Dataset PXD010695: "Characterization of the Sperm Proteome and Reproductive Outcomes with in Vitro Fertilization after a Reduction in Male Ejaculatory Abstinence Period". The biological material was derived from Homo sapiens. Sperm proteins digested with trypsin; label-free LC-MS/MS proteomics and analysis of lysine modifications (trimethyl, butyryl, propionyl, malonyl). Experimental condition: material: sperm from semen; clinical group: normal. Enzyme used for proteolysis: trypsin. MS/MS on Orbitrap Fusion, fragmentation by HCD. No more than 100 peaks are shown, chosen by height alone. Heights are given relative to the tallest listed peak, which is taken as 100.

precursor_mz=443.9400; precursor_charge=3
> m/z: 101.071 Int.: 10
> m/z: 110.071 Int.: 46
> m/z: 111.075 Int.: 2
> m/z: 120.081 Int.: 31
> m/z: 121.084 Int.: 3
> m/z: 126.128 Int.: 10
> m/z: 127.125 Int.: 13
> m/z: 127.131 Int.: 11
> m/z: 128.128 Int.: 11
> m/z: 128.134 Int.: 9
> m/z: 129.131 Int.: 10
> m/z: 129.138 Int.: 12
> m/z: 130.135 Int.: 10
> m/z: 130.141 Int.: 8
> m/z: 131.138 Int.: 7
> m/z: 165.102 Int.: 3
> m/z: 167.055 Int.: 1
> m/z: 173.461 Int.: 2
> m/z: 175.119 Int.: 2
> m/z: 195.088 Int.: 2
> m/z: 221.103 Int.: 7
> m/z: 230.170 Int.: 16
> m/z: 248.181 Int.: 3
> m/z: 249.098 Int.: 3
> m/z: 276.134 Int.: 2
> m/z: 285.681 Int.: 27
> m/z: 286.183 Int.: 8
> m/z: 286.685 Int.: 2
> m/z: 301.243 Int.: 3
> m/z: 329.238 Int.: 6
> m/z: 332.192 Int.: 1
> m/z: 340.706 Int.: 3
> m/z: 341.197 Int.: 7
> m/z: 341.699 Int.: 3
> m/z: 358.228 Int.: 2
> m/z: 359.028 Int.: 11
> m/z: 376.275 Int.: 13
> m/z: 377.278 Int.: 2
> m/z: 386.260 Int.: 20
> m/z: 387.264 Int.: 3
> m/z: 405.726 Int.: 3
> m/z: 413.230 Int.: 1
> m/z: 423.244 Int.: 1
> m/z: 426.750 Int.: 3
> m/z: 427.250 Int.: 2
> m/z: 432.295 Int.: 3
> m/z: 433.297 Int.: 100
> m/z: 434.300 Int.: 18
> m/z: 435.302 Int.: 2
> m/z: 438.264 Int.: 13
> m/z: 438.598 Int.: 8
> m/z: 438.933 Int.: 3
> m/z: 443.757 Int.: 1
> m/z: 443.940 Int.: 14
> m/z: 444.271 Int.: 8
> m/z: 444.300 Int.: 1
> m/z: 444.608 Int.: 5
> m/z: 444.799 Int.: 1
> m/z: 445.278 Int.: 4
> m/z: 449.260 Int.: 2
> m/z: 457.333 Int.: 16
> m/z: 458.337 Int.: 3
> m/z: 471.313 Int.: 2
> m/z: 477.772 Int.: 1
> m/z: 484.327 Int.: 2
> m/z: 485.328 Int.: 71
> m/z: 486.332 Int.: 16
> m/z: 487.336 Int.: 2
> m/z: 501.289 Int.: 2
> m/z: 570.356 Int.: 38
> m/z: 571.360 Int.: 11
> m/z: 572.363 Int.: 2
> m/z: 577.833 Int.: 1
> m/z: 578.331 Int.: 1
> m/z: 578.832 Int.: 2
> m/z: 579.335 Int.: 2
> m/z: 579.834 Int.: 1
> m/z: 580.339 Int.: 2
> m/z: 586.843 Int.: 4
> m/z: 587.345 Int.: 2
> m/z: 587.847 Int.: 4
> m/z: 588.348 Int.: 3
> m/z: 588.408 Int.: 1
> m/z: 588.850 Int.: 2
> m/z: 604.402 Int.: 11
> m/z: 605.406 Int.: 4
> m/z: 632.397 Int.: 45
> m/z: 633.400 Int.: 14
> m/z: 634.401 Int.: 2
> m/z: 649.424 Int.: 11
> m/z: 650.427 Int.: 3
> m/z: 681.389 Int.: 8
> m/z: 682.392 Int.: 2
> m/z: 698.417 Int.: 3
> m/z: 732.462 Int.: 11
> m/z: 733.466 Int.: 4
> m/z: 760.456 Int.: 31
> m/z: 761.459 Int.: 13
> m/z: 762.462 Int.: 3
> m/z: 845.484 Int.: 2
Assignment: [TMT6plex]-VGVFQHGK[TMT6plex]
Probability: 99%
Close rivals: none
Precursor mass error: +0.8 ppm
Measured neutral mass: 1328.798 Da
Order taken from the database: none
Fragment annotation: y1 376.275; y2 433.297; y3 570.356; y3++ 285.681; y4 698.417; y5 845.484; y5++ 423.244; y7++ 501.289; b1 329.238; b2 386.260; b3 485.328; b4 632.397; b5 760.456; b6++ 449.260; b7++ 477.772; y4-NH3 681.389; y4-NH3++ 341.197; a1 301.243; a3 457.333; a4 604.402; a5 732.462; precursor-NH3+++ 438.264; precursor+++ 443.940; int(HG) 195.088; int(FQ) 276.134; Imm-Q 101.071; Imm-H 110.071; Imm-F 120.081; tag ion 230.170; reporter ion 126.128; reporter ion 127.125; reporter ion 127.131; reporter ion 128.128; reporter ion 128.134; reporter ion 129.131; reporter ion 129.138; reporter ion 130.135; reporter ion 130.141; reporter ion 131.138; Imm-H 13C 111.075; Imm-F 13C 121.084; y3++ 13C 286.183; y3++ 13C2 286.685; y4-NH3++ 13C 341.699; y1 13C 377.278; b2 13C 387.264; y2 13C 434.300; y2 13C2 435.302; precursor-NH3+++ 13C 438.598; precursor-NH3+++ 13C2 438.933; precursor+++ 13C 444.271; precursor+++ 13C2 444.608; a3 13C 458.337; b3 13C 486.332; b3 13C2 487.336; y3 13C 571.360; y3 13C2 572.363; a4 13C 605.406; b4 13C 633.400; b4 13C2 634.401; y4-NH3 13C 682.392; a5 13C 733.466; b5 13C 761.459; b5 13C2 762.462